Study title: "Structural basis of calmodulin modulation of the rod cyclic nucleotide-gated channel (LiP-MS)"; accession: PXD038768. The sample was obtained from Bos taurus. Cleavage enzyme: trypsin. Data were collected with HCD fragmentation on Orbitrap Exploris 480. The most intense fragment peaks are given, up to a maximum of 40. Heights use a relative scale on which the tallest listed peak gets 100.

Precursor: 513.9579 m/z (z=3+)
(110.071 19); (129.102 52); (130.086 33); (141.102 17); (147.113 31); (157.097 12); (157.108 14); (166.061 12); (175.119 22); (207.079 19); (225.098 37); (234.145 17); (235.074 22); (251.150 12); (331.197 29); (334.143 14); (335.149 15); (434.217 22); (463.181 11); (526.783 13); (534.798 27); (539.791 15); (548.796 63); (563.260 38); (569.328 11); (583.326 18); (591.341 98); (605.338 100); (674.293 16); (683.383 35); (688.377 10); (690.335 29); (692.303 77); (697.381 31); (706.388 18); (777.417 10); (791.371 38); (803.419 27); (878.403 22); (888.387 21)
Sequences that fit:
* RPAAATSRPSTLPSK, good
Modified residues: none | Calculated monoisotopic mass: 1538.8529 Da | Precursor error: -0.7 ppm | Species: Bos taurus
Ions assigned:
(110.071 19) [unassigned]; (129.102 52) [y1-H2O]; (130.086 33) [y1-NH3]; (141.102 17) [unassigned]; (147.113 31) [y1]; (157.097 12) [y3-H2O^2+]; (157.108 14) [unassigned]; (166.061 12) [unassigned]; (175.119 22) [unassigned]; (207.079 19) [unassigned]; (225.098 37) [unassigned]; (234.145 17) [y2]; (235.074 22) [unassigned]; (251.150 12) [unassigned]; (331.197 29) [y3]; (334.143 14) [unassigned]; (335.149 15) [unassigned]; (434.217 22) [unassigned]; (463.181 11) [unassigned]; (526.783 13) [unassigned]; (534.798 27) [unassigned]; (539.791 15) [b11-H2O^2+]; (548.796 63) [b11^2+]; (563.260 38) [unassigned]; (569.328 11) [unassigned]; (583.326 18) [unassigned]; (591.341 98) [unassigned]; (605.338 100) [b12^2+]; (674.293 16) [unassigned]; (683.383 35) [y14-H2O^2+]; (688.377 10) [b14-H2O^2+]; (690.335 29) [unassigned]; (692.303 77) [unassigned]; (697.381 31) [b14^2+]; (706.388 18) [unassigned]; (777.417 10) [unassigned]; (791.371 38) [unassigned]; (803.419 27) [unassigned]; (878.403 22) [unassigned]; (888.387 21) [unassigned]
Further peaks fit a co-eluting peptide: M(ox)SVEEVC(cam)R/2 at m/z 513.22, with 175.119 (y1); 235.074 (b2); 334.143 (b3); 335.149 (y2); 434.217 (y3); 563.260 (y4); 692.303 (y5); 791.371 (y6); 878.403 (y7)